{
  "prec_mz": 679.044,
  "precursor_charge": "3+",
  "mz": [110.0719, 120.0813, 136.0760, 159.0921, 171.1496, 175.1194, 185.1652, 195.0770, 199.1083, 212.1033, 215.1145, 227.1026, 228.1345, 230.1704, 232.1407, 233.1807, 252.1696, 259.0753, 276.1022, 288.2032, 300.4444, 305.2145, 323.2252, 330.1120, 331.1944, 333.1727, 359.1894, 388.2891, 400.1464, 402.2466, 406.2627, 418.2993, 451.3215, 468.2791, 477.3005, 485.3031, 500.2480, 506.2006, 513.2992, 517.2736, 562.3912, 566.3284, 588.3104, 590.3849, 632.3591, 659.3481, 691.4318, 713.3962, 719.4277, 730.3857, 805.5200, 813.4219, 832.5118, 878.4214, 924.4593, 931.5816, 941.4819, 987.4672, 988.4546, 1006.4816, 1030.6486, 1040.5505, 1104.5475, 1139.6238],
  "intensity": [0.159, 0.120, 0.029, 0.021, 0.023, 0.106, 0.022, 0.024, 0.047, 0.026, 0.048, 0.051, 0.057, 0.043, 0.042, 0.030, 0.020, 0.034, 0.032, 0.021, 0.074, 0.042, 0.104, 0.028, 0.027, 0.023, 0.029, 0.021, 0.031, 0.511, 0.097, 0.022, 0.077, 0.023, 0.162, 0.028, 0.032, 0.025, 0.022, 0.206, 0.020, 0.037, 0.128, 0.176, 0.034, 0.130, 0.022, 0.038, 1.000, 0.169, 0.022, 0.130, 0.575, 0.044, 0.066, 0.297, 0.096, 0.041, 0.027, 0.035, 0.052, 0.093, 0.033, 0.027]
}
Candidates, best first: {"(tmtpro)-TAIEIVVQM(ox)AAAN(deam)GIGR": "99%"}
Modified residues: a TMTpro tag on the N-terminus, oxidation on M9 and deamidation on N13 | Explained intensity: 74% | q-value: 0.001 | Measured neutral mass: 2034.110 Da | Residues the ladder does not order: Q8-M9, G14-I15
Peak assignments:
175.12,y(1)+
232.14,y(2)+
402.25,y(4)+
517.27,y(5)+
588.31,y(6)+
659.35,y(7)+
730.39,y(8)+
1104.55,y(11)+
406.26,b(1)+
477.30,b(2)+
590.38,b(3)+
719.43,b(4)+
832.51,b(5)+
931.58,b(6)+
1030.65,b(7)+
215.11,y(2)-NH3+
500.25,y(5)-NH3+
813.42,y(9)-CH4SO+
941.48,y(10)-CH4SO+
988.45,y(10)-NH3+
1040.55,y(11)-CH4SO+
1139.62,y(12)-CH4SO+
562.39,a(3)+
691.43,a(4)+
228.13,internal-VQ
276.10,internal-QM(ox)
305.21,whole tag

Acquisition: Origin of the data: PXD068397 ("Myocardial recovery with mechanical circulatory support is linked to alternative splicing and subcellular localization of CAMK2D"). Organism(s): Homo sapiens. The proteins underwent trypsin digestion. Spectrometer: Q Exactive HF-X. Peaks come from MaxQuant's processed lists, in which most multiply charged fragments are given as 1+.